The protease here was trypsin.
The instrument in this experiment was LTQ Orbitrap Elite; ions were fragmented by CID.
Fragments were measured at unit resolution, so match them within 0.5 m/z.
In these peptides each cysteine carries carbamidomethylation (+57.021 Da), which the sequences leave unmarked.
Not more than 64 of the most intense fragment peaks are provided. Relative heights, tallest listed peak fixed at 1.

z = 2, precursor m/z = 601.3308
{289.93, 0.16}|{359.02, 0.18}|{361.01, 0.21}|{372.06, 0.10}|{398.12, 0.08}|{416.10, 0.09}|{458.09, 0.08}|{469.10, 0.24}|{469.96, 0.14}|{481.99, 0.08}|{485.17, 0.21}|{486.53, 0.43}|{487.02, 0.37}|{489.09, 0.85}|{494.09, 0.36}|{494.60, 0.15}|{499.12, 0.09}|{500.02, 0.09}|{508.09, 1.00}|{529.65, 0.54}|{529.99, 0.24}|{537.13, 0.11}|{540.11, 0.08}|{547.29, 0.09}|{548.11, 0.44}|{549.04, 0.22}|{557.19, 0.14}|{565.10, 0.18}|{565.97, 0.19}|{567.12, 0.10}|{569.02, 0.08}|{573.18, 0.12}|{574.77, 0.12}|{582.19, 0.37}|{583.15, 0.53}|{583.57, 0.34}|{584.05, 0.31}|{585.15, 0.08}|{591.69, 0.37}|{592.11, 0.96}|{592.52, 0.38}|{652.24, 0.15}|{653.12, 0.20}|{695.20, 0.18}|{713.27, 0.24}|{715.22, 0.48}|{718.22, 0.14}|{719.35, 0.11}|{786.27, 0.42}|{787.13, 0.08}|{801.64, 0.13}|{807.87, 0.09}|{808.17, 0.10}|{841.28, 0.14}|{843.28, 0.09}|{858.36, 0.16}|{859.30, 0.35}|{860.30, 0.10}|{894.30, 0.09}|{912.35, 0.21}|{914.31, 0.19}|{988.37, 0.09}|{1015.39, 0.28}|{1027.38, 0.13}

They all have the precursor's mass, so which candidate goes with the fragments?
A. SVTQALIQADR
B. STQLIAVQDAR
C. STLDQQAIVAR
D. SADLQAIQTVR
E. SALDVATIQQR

Choice A, SVTQALIQADR. Compare the matched b and y ions: 15 for A, 5 for B, 3 for C, 1 for D and 4 for E.

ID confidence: secure
Labelled peaks:
y(2)	289.93
y(3)	361.01
b(4)-H2O	398.12
b(4)	416.10
b(5)-H2O	469.10
b(5)	487.02
y(4)	489.09
y(9)^2	508.09
b(6)-H2O	582.19
b(6)-NH3	583.15
parent-H2O^2	592.11
b(7)-H2O	695.20
b(7)	713.27
y(6)	715.22
y(7)	786.27
y(7) iso1	787.13
b(8)	841.28
b(9)-H2O	894.30
b(9)	912.35
y(8)	914.31
y(9)	1015.39
b(10)	1027.38